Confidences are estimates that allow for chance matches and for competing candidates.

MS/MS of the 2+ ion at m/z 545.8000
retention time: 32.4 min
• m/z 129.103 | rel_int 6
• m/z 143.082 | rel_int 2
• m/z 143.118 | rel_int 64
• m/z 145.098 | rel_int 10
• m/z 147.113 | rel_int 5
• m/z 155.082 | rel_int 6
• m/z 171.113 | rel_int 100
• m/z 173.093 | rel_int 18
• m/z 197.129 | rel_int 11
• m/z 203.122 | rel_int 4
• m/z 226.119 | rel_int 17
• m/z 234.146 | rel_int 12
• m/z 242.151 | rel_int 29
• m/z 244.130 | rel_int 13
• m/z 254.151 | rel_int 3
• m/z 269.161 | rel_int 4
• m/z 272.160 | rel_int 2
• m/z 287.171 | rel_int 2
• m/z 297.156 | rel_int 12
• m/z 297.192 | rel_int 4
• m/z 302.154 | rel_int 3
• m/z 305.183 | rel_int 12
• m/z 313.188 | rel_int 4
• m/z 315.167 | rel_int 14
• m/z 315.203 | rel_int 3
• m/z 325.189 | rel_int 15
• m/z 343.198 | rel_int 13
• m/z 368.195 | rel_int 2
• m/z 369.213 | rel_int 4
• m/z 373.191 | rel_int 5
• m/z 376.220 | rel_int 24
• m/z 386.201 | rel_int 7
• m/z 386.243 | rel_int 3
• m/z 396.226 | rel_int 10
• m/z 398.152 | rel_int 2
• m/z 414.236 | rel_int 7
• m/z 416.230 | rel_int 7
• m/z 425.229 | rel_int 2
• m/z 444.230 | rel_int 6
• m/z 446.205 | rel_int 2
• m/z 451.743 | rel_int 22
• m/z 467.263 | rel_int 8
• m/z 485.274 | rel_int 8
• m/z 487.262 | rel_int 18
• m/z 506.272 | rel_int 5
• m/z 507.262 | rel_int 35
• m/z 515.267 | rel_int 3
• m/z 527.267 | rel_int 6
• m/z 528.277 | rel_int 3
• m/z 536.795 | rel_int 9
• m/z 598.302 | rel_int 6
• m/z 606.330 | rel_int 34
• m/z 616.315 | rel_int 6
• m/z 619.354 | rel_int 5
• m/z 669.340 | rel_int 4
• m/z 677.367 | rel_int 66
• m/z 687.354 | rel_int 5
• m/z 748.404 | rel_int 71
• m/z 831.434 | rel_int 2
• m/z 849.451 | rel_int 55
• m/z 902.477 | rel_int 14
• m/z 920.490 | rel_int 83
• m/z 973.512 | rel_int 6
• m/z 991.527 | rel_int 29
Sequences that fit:
* VAATAAVMAASK [0.99]
Calculated monoisotopic mass: 1089.5852 Da; Precursor mass error: +0.2 ppm; Protein match: Receptor expression-enhancing protein 1 (REEP1, Q9H902); Position in protein: 128-139; Measured neutral mass: 1089.585 Da; Stretches of unproven order: none
Matched peaks:
• m/z 129.103 | rel_int 6 | ion y1-H2O
• m/z 143.082 | rel_int 2 | ion internal AA
• m/z 143.118 | rel_int 64 | ion a2
• m/z 145.098 | rel_int 10 | ion internal AT-CO
• m/z 147.113 | rel_int 5 | ion y1
• m/z 155.082 | rel_int 6 | ion internal AT-H2O
• m/z 171.113 | rel_int 100 | ion b2
• m/z 173.093 | rel_int 18 | ion internal AT
• m/z 197.129 | rel_int 11 | ion unassigned
• m/z 203.122 | rel_int 4 | ion unassigned
• m/z 226.119 | rel_int 17 | ion internal AAT-H2O
• m/z 234.146 | rel_int 12 | ion y2
• m/z 242.151 | rel_int 29 | ion b3
• m/z 244.130 | rel_int 13 | ion internal AAT
• m/z 254.151 | rel_int 3 | ion unassigned
• m/z 269.161 | rel_int 4 | ion unassigned
• m/z 272.160 | rel_int 2 | ion unassigned
• m/z 287.171 | rel_int 2 | ion y3-H2O
• m/z 297.156 | rel_int 12 | ion unassigned
• m/z 297.192 | rel_int 4 | ion unassigned
• m/z 302.154 | rel_int 3 | ion internal AVM
• m/z 305.183 | rel_int 12 | ion y3
• m/z 313.188 | rel_int 4 | ion unassigned
• m/z 315.167 | rel_int 14 | ion internal AATA
• m/z 315.203 | rel_int 3 | ion a4
• m/z 325.189 | rel_int 15 | ion b4-H2O
• m/z 343.198 | rel_int 13 | ion b4
• m/z 368.195 | rel_int 2 | ion unassigned
• m/z 369.213 | rel_int 4 | ion unassigned
• m/z 373.191 | rel_int 5 | ion internal AAVM
• m/z 376.220 | rel_int 24 | ion y4
• m/z 386.201 | rel_int 7 | ion unassigned
• m/z 386.243 | rel_int 3 | ion a5
• m/z 396.226 | rel_int 10 | ion b5-H2O
• m/z 398.152 | rel_int 2 | ion unassigned
• m/z 414.236 | rel_int 7 | ion b5
• m/z 416.230 | rel_int 7 | ion unassigned
• m/z 425.229 | rel_int 2 | ion y9 2+
• m/z 444.230 | rel_int 6 | ion unassigned
• m/z 446.205 | rel_int 2 | ion unassigned
• m/z 451.743 | rel_int 22 | ion y10-H2O 2+
• m/z 467.263 | rel_int 8 | ion b6-H2O
• m/z 485.274 | rel_int 8 | ion b6
• m/z 487.262 | rel_int 18 | ion y11-H2O 2+
• m/z 506.272 | rel_int 5 | ion unassigned
• m/z 507.262 | rel_int 35 | ion y5
• m/z 515.267 | rel_int 3 | ion unassigned
• m/z 527.267 | rel_int 6 | ion unassigned
• m/z 528.277 | rel_int 3 | ion unassigned
• m/z 536.795 | rel_int 9 | ion prec-H2O 2+
• m/z 598.302 | rel_int 6 | ion unassigned
• m/z 606.330 | rel_int 34 | ion y6
• m/z 616.315 | rel_int 6 | ion unassigned
• m/z 619.354 | rel_int 5 | ion unassigned
• m/z 669.340 | rel_int 4 | ion unassigned
• m/z 677.367 | rel_int 66 | ion y7
• m/z 687.354 | rel_int 5 | ion unassigned
• m/z 748.404 | rel_int 71 | ion y8
• m/z 831.434 | rel_int 2 | ion y9-H2O
• m/z 849.451 | rel_int 55 | ion y9
• m/z 902.477 | rel_int 14 | ion y10-H2O
• m/z 920.490 | rel_int 83 | ion y10
• m/z 973.512 | rel_int 6 | ion y11-H2O
• m/z 991.527 | rel_int 29 | ion y11

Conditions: This one is from Homo sapiens. Fragmented by HCD.